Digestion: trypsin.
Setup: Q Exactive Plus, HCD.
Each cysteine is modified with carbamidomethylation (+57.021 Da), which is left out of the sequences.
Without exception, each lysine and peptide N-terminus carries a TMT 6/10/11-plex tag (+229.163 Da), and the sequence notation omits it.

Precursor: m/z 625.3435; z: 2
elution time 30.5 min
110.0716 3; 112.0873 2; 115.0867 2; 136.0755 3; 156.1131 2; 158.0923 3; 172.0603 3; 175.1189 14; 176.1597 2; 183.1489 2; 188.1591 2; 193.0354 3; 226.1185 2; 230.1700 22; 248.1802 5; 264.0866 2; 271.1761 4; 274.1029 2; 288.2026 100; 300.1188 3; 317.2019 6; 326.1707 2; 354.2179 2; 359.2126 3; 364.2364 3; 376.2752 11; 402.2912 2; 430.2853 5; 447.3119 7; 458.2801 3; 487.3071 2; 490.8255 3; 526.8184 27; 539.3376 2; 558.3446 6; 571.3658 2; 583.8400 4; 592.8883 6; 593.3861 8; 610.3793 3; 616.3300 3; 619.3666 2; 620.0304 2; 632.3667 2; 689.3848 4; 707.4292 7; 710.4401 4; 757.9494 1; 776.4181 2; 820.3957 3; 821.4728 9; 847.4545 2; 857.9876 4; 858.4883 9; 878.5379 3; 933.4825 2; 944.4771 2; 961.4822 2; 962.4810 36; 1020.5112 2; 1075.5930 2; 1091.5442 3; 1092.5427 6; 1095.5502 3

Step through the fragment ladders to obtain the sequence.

Precursor neutral mass is 1248.672 Da (m/z 625.3435, charge state 2+).

y-ion ladder, read starting at the C-terminus, from H2O plus a proton (19.018):
y1 175.1189: +156.1011 = R
y2 288.2026: +113.0837 = L/I
y? 820.3957: +532.1931 = an open gap
y? 933.4825: +113.0868 = L/I
Last y ion to MH+: 316.20 = S with the terminal +229.16

b fragments, read from the N-terminus, starting with one proton (1.007):
b1 317.2019: +316.1946 = S with the terminal +229.16
b2 430.2853: +113.0834 = L/I
b3 487.3071: +57.0218 = G
b4 558.3446: +71.0375 = A
b5 689.3848: +131.0402 = M
b6 776.4181: +87.0333 = S
b7 847.4545: +71.0364 = A
b8 962.4810: +115.0265 = D
Final b -> MH+ less water: 269.19 = possibly L/I + R

The peptide assignment is SLGAMSADLR, for which the calculated mass is 1248.670 Da. Caveat: nothing in these steps tells L from I.

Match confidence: 0.99
Interpreted peaks:
* 112.0873 = Imm-R-17
* 158.0923 = y1-17
* 175.1189 = y1
* 230.1700 = intact tag
* 271.1761 = y2-17
* 274.1029 = int. SAD
* 288.2026 = y2
* 317.2019 = b1
* 402.2912 = a2
* 430.2853 = b2
* 487.3071 = b3
* 558.3446 = b4
* 689.3848 = b5
* 776.4181 = b6
* 820.3957 = y8
* 847.4545 = b7
* 933.4825 = y9
* 944.4771 = b8-18
* 962.4810 = b8